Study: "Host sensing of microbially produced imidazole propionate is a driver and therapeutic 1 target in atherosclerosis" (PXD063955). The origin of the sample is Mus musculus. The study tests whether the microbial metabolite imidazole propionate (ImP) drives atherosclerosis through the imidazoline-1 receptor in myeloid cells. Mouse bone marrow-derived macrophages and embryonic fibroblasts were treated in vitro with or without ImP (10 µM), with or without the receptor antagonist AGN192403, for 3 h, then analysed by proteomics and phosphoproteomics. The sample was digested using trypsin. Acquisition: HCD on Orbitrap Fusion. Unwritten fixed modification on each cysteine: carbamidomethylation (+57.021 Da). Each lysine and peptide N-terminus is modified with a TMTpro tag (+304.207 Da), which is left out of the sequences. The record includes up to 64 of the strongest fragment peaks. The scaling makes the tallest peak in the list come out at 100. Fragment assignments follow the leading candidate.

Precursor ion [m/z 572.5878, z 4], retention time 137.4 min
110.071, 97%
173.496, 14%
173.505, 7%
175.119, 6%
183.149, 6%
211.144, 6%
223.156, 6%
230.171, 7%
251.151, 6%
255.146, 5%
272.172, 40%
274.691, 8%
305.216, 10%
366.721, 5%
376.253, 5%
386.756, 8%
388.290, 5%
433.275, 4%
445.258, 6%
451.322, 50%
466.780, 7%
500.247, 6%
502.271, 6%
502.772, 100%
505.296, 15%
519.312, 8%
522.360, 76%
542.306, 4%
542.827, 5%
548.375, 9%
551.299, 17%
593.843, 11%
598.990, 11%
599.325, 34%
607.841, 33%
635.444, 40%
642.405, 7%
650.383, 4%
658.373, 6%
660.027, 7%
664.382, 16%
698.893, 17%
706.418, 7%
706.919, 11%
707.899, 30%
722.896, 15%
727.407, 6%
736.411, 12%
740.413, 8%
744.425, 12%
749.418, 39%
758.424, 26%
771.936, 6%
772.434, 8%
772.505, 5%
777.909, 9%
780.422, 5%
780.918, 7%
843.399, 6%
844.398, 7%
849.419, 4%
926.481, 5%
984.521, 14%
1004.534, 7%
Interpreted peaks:
451.322,y1 +K
522.360,y2 +A
635.444,y3 +L
772.505,y4 +H
386.756,y4++
642.405,y9++
376.253,b1 +A
505.296,b2 +E
445.258,b5++ +LRD
1004.534,b6 +D
502.772,b6++
551.299,b7++ +P
607.841,b8++ +I
664.382,b9++ +I
707.899,b10++ +S
758.424,b11++ +T
599.325,b8-NH3++
698.893,b10-H2O++
749.418,b11-H2O++
183.149,int(PI-CO)
211.144,int(PI)
223.156,int(HL-CO)
251.151,int(HL)
500.247,int(LRDD)
110.071,Imm-H
305.216,whole tag
Candidate: AELRDDPIISTHLAK, probability 99%
PTMs: only the fixed ones
Molecular formula: C89[13C]14H173N23[15N]4O30
Calculated monoisotopic mass: 2286.3193 Da
Precursor error: +1.2 ppm
Intensity explained: 67%
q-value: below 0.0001
Species: Mus musculus